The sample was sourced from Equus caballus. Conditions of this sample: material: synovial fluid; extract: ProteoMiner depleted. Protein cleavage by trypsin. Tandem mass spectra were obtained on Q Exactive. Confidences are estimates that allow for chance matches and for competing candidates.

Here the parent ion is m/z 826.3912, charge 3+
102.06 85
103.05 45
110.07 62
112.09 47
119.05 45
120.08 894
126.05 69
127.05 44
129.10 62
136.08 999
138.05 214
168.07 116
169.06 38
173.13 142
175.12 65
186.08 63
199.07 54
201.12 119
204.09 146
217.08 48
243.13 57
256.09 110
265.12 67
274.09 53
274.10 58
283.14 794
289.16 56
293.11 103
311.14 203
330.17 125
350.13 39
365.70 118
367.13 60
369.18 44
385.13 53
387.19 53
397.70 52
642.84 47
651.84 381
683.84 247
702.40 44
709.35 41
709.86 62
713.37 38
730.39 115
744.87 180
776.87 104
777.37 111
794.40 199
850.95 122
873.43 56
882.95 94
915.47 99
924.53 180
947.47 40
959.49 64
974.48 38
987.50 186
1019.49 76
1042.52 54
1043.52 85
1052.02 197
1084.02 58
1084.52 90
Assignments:
mz,ion
175.12,y1 +R
289.16,y3 +GG
397.70,y7++
683.84,y13++
776.87,y15++ +AD
882.95,y17++ +LV
947.47,y18++ +E
1019.49,y20++ +GS
1084.02,y21++ +E
311.14,b2 +FY
730.39,y7-CH4SO
777.37,y7-NH3
365.70,y7-CH4SO++
651.84,y13-CH4SO++
744.87,y15-CH4SO++
850.95,y17-CH4SO++
915.47,y18-CH4SO++
987.50,y20-CH4SO++
1052.02,y21-CH4SO++
283.14,a2
173.13,int. VT-CO
199.07,int. SE-H2O
201.12,int. VT
217.08,int. SE
243.13,int. EL
256.09,int. EGS-H2O
265.12,int. YE-CO
274.10,int. EGS
293.11,int. YE
330.17,int. SEL
350.13,int. YEG
387.19,int. GSEL
102.06,E immonium
112.09,R-NH3 immonium
120.08,F immonium
136.08,Y immonium
1084.52,y21++ M+1
Ranked matches:
* FYEGSELVADSGVTIDTTM(ox)RGGR [fairly high]
Calculated monoisotopic mass: 2476.1540 Da
Cleavages seen: 9 of 22
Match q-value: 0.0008
Protein match: Thrombospondin-4 (THBS4, F7E0P3)
Protein positions: 898-920
Neutral mass: 2476.152 Da
Residues the ladder does not order: F1-Y2, G4-S5, L7-V8, A9-D10, S11-D16, T17-R20